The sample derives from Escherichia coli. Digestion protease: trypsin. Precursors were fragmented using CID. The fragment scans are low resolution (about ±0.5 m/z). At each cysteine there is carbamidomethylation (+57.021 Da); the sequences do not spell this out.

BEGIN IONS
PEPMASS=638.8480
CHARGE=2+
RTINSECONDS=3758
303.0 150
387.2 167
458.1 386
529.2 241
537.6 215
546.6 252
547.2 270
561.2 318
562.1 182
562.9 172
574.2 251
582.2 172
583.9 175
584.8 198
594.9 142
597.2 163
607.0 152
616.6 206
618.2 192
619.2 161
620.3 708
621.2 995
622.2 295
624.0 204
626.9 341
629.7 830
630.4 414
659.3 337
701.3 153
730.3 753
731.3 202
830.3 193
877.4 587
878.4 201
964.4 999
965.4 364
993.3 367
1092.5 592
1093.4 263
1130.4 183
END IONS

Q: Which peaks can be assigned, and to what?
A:
- y3+ +GVK, 303.0
- y6+ +NIE, 659.3
- y7+ +A, 730.3
- y8+ +F, 877.4
- y9+ +S, 964.4
- y11+ +GA, 1092.5
- y12++ +A, 582.2
- b6+, 547.2
- b7+ +A, 618.2
- b12+, 1130.4
- y11-H2O++, 537.6
- b6-H2O+, 529.2
- prec-H2O++, 629.7
- y7+ isotope, 731.3
- y8+ isotope, 878.4
- y9+ isotope, 965.4
- y11+ isotope, 1093.4

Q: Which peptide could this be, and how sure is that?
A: IAGASFANIEGVK
Confidence in the match: 0.99

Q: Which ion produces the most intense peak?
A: Ion: y9+. m/z: 964.4. Corresponds to the last 9 residues (SFANIEGVK), charge 1+.

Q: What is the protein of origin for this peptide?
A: Selenide, water dikinase (selD, P66794), residues 211 to 223.

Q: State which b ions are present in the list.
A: b6, b7 and b12.